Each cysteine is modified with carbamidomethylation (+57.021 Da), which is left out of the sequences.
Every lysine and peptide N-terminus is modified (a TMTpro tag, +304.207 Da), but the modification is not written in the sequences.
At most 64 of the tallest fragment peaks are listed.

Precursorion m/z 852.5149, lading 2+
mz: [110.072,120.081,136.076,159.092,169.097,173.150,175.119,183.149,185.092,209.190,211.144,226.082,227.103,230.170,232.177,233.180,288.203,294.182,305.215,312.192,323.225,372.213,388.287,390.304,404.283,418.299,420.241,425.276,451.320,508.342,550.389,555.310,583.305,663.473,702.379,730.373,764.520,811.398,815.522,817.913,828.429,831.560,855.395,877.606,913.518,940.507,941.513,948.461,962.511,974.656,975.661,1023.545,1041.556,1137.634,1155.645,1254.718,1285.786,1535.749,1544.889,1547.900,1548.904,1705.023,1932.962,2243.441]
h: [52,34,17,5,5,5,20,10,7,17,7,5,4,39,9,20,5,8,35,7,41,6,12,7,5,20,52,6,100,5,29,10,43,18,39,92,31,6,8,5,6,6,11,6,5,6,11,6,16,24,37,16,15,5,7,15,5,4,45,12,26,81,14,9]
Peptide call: DYFPITLVK
Reliability: very strong, 99%
Calculated monoisotopic mass: 1703.0155 Da; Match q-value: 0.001; Order not shown by the fragments: none
Fragment ions: 451.320: y1; 730.373: b3; 420.241: b1; 583.305: b2; 702.379: a3; 305.215: cleaved tag; 120.081: Imm-F; 764.520: y4; 550.389: y2; 974.656: y6; 663.473: y3; 136.076: Imm-Y; 1023.545: b6-H2O; 1041.556: b6; 555.310: a2; 183.149: internal-PI-CO; 294.182: internal-PIT-H2O; 312.192: internal-PIT; 211.144: internal-PI; 877.606: y5; 940.507: b5; 425.276: internal-PITL

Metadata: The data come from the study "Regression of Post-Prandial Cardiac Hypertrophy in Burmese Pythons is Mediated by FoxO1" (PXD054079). The sample is from Python bivittatus. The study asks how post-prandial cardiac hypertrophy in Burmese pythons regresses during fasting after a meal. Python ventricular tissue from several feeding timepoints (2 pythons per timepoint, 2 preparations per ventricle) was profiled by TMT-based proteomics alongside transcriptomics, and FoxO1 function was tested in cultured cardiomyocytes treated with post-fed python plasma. Proteolysis was carried out with trypsin. Data acquired on Q Exactive HF-X. Peaks come from MaxQuant's processed lists, in which most multiply charged fragments are given as 1+.